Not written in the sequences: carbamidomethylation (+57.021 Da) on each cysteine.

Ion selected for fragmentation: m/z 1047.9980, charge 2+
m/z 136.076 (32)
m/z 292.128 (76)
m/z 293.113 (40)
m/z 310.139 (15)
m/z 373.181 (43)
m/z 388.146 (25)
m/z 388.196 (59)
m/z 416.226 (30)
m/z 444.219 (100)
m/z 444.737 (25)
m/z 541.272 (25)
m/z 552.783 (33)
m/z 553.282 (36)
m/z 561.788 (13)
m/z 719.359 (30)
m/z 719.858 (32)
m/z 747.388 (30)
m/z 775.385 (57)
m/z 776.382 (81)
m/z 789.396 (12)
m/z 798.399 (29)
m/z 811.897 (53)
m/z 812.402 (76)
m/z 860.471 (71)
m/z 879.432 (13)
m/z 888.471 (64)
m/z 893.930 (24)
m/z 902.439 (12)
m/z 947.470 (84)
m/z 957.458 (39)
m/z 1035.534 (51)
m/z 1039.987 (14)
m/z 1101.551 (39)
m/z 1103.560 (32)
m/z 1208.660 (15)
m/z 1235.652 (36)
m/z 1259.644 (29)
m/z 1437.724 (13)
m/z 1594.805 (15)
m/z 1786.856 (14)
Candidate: RSEAPPHIFSISDNAYQY
Confidence in the match: 99%
Calculated mass: 2093.9807 Da
Explained intensity: 73%
Backbone bonds with an ion: 13 of 17
Precursor neutral mass: 2093.981 Da
Peak labels: [(136.076, "Y immonium"), (292.128, "y2-H2O"), (293.113, "y2-NH3"), (310.139, "y2"), (373.181, "b3"), (388.146, "internal SDNA"), (416.226, "a4"), (444.219, "b4"), (541.272, "b5"), (552.783, "b10-H2O^2"), (553.282, "b10-H2O^2+i"), (561.788, "b10^2"), (719.359, "b13^2"), (719.858, "b13^2+i"), (747.388, "a7"), (775.385, "b7"), (776.382, "b14^2"), (811.897, "b15^2"), (812.402, "b15^2+i"), (860.471, "a8"), (888.471, "b8"), (957.458, "b17^2"), (1035.534, "b9"), (1235.652, "b11"), (1437.724, "b13")]

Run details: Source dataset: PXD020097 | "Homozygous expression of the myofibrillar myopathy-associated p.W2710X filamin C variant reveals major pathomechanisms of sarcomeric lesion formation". Organism(s): Mus musculus. Experimental condition: material: soleus muscle fiber sarcoplasm, laser-microdissected; extract: tryptic digest. Enzyme: trypsin. Instrument | Q Exactive.